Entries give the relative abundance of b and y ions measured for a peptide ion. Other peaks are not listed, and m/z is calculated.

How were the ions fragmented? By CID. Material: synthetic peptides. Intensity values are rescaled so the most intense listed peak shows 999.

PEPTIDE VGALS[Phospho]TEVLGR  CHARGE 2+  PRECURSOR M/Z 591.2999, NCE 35
175.119 50 y1
228.134 260 b3
232.140 519 y2
287.171 20 y5++
337.695 10 y6++
341.218 270 b4
345.224 629 y3
421.194 110 y7++
444.293 619 y4
477.736 320 y8++
508.217 40 b5
513.255 270 y9++
541.766 80 y10++
573.336 999 y5
609.264 40 b6
674.383 410 y6
738.307 150 b7
837.375 100 b8
841.382 669 y7
950.459 180 b9
954.466 220 y8
1007.481 80 b10
1025.503 50 y9
1082.524 60 y10

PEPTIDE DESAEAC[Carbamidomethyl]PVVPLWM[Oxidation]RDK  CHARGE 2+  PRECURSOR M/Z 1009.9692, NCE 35
532.189 27 b5
565.276 27 y4
603.226 53 b6
628.845 27 y10++
708.860 53 y11++
744.379 107 y12++
751.356 67 y5
763.256 107 b7
808.900 27 y13++
844.418 53 y14++
864.440 27 y6
879.403 27 b15++
887.934 200 y15++
936.916 13 b16++
952.456 386 y16++
959.378 107 b9
961.492 999 y7
1058.446 186 b10
1060.561 160 y8
1159.629 27 y9
1256.682 426 y10
1268.583 13 b12
1416.713 107 y11
1487.750 53 y12
1872.825 13 b16

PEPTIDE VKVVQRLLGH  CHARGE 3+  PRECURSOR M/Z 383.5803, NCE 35
156.077 30 y1
213.098 30 y2
228.171 50 b2
298.187 10 y5++
326.182 10 y3
327.239 20 b3
355.737 90 b6++
362.217 50 y6++
411.751 90 y7++
412.279 60 b7++
439.266 20 y4
461.285 999 y8++
497.332 30 b9++
525.333 140 y9++
710.467 10 b6
723.426 20 y6

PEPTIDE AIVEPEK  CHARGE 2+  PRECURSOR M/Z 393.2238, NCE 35
185.128 260 b2
284.197 30 b3
301.163 30 y5++
357.705 20 y6++
373.208 30 y3
413.239 10 b4
502.251 80 y4
601.319 999 y5

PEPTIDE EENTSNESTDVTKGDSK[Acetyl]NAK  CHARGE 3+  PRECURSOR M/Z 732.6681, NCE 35
259.092 20 b2
445.241 50 y8++
474.183 10 b4
495.764 60 y9++
545.299 30 y10++
589.330 30 y5
602.812 70 y11++
653.336 90 y12++
696.852 290 y13++
704.357 20 y6
761.379 370 y7
804.301 10 b7
818.395 589 y15++
861.911 999 y16++
912.435 310 y17++
969.456 330 y18++
990.521 10 y9

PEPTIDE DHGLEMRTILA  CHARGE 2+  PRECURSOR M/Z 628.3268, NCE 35
203.139 30 y2
253.093 290 b2
310.115 80 b3
420.195 10 b7++
423.199 70 b4
470.719 180 b8++
527.261 789 b9++
552.241 130 b5
570.813 320 y10++
573.372 80 y5
583.803 999 b10++
683.282 40 b6
704.412 160 y6
833.455 240 y7
839.383 40 b7
940.431 40 b8
946.539 100 y8
1003.560 529 y9
1053.515 170 b9

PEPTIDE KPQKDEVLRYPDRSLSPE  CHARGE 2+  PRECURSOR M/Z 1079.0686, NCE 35
354.214 30 b3
482.309 40 b4
532.261 10 y5
597.336 130 b5
688.362 999 y6
716.383 40 y12++
726.378 50 b6
735.391 30 b12++
780.904 390 y13++
803.389 20 y7
813.442 110 b13++
825.446 50 b7
838.418 70 y14++
856.958 30 b14++
900.442 190 y8
902.465 220 y15++
913.500 80 b15++
938.531 100 b8
957.016 310 b16++
966.495 300 y16++
1005.542 390 b17++
1015.021 699 y17++
1063.505 200 y9
1094.632 90 b9
1219.607 20 y10
1257.695 80 b10
1332.691 20 y11
1354.748 20 b11
1431.759 90 y12
1469.775 949 b12
1560.802 290 y13
1675.829 40 y14
1803.924 10 y15

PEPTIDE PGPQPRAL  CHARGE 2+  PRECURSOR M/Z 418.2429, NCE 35
155.081 60 b2
317.177 40 b6++
341.206 999 y6++
352.696 70 b7++
369.716 130 y7++
380.193 180 b4
456.293 529 y4
584.352 50 y5
681.404 190 y6
738.426 210 y7